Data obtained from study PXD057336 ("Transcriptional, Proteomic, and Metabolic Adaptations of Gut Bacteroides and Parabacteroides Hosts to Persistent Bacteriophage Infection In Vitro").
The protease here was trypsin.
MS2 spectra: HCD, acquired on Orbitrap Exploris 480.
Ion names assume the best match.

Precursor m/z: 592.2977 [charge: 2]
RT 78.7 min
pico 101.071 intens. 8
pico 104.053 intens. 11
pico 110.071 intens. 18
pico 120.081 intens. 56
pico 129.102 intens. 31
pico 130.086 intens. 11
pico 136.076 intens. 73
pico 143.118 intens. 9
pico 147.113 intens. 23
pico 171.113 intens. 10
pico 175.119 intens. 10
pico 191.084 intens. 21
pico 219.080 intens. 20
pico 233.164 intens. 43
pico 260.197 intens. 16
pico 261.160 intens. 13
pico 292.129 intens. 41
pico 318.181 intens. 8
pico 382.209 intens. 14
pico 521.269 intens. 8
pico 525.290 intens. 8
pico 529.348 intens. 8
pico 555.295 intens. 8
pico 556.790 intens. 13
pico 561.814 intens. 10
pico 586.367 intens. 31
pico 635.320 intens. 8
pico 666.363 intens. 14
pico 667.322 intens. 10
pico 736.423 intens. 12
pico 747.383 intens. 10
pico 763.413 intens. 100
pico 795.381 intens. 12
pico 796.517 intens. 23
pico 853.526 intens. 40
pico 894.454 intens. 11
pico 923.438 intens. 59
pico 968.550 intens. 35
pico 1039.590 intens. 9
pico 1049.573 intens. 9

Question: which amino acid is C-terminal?
Arginine, written R.

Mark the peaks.
y_1+ at 175.119 | y_5+ at 667.322 | y_6+ at 795.381 | y_8+ at 923.438 | b_2+ at 261.160 | b_3+ at 318.181 | a_2+ at 233.164 | immonium Q at 101.071 | immonium M at 104.053 | immonium F at 120.081

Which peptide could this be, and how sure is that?
FLGAQFDMVR
Assignment confidence: 99%
Close rivals: -
Probably co-isolated: AGYMPPFFQK (2+, m/z 593.29): y_1+ at 147.113 | b_3+ at 292.129 | y_5+ at 666.363 | y_6+ at 763.413 | y_7+ at 894.454